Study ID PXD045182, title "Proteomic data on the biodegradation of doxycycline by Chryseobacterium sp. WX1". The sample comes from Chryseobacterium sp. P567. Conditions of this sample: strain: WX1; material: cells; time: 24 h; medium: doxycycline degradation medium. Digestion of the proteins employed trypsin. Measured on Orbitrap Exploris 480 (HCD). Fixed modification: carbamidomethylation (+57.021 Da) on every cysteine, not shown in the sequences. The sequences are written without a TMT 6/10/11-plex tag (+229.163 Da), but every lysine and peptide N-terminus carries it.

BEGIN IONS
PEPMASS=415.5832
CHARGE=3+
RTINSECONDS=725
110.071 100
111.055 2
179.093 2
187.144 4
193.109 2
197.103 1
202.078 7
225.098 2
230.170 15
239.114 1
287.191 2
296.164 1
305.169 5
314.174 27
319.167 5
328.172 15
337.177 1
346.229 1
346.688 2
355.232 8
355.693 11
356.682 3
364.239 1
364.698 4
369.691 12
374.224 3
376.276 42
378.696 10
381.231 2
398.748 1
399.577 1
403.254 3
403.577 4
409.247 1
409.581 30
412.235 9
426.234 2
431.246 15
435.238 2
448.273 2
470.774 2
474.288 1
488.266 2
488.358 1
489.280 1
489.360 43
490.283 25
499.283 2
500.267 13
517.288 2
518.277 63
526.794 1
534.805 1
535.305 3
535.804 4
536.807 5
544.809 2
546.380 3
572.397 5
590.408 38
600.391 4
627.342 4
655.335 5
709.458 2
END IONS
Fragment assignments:
m/z 110.07: Imm-H
m/z 518.28: b4
m/z 489.36: y2
m/z 376.28: y1
m/z 590.41: y3
m/z 409.58: precursor-H2O+++
m/z 490.28: a4
m/z 431.25: b3
m/z 328.17: b5++
m/z 230.17: intact tag
m/z 500.27: b4-H2O
m/z 369.69: b6-H2O++
m/z 378.70: b6++
m/z 355.23: y4-H2O++
m/z 319.17: b5-H2O++
m/z 572.40: y3-H2O
m/z 655.34: b5
m/z 627.34: a5
m/z 374.22: b2
m/z 403.25: a3
m/z 435.24: b7++
m/z 709.46: y4-H2O
m/z 287.19: b1
m/z 225.10: int. SH
m/z 426.23: b7-H2O++
m/z 470.77: y7-H2O++
m/z 364.24: y4++
m/z 197.10: int. SH-CO
m/z 398.75: y5-H2O++
m/z 239.11: int. HT
m/z 346.23: a2
Proposed peptides:
1. GSGSHTLK - confident, 99%
Formula: C48[13C]8H95N13[15N]2O16
Monoisotopic mass: 1243.7290 Da
Mass error: -1.0 ppm
Intensity explained: 79%
Precursor neutral mass: 1243.728 Da
Residues the ladder does not order: none